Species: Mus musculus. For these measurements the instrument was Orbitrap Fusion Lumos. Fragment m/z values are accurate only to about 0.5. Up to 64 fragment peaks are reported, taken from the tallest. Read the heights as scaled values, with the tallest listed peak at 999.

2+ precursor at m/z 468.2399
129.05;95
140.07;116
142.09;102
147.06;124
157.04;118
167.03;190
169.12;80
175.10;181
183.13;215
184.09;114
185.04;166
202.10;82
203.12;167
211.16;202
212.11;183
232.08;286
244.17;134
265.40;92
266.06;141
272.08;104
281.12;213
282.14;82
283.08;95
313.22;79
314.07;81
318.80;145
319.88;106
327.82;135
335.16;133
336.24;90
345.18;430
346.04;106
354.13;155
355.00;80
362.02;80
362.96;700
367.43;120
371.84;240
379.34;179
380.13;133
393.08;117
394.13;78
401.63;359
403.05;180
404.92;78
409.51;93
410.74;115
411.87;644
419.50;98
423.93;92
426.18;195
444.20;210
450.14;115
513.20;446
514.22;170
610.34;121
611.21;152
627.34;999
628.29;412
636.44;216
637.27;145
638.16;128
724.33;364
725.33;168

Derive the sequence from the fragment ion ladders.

The neutral mass is 934.465 Da for the 2+ precursor at m/z 468.2399.

For the y series, read from the C-terminus and start from water plus a proton (19.018):
y1 175.10: +156.08 = R
y2 232.08: +56.98 = G
y3 345.18: +113.10 = L/I
y4 444.20: +99.02 = V
y(n) 611.21: +167.01 = a gap, left open
y(n) 725.33: +114.12 = N
Spacing between the final y ion and MH+: 210.14 = a gap that fits L/I + P (order open)

Sequence with mass gaps: {210.14}N{167.01}VLGR. L = Leu or Ile.

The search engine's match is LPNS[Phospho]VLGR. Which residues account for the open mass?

The gap of 210.14 is LP, calculated 210.137.
The gap of 167.01 is S[Phospho], calculated 166.998.
Its calculated mass is 934.464 Da, and the precursor gives 934.465.

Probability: 99%
Peak labels: y1 (175.10), y2 (232.08), y3 (345.18), y4 (444.20), y5 (611.21), y6 (725.33), y7^2 (411.87), b2 (211.16), y1-H2O (157.04), y5-H3PO4 (513.20), y6-H3PO4 (627.34), y7-H3PO4 (724.33), a2 (183.13), y7-H3PO4^2 or y6^2 (362.96), y5-H3PO4+i (514.22), y6-H3PO4+i (628.29)